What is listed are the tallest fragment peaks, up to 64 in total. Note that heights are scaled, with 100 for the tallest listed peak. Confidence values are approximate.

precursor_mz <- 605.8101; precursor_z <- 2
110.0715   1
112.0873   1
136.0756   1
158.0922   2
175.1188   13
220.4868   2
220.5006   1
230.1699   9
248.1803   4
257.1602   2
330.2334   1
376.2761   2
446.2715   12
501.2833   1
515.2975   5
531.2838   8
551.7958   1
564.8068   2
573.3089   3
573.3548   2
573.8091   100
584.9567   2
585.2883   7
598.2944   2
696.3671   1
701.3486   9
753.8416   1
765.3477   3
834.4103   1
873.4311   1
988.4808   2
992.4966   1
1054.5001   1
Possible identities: {"[TMT6plex]-M[Oxidation]C[Carbamidomethyl]IDATVR": 0.65}
Observed mass: 1209.606 Da
Peak identities: [(573.8091, "precursor-CH4SO++"), (175.1188, "y1+"), (446.2715, "y4+"), (230.1699, "intact tag"), (701.3486, "b4-CH4SO+"), (765.3477, "b4+"), (158.0922, "y1-NH3+"), (257.1602, "y2-NH3+"), (873.4311, "b6-CH4SO+"), (834.4103, "y7+"), (112.0873, "imm(R-NH3)")]

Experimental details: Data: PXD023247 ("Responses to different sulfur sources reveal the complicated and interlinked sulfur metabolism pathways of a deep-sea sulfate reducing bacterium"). The sample was taken from Oceanidesulfovibrio marinus. The sample: run type: fraction series; strain: CS1; material: cells. Proteolysis: trypsin. Which instrument and fragmentation? Q Exactive Plus and HCD.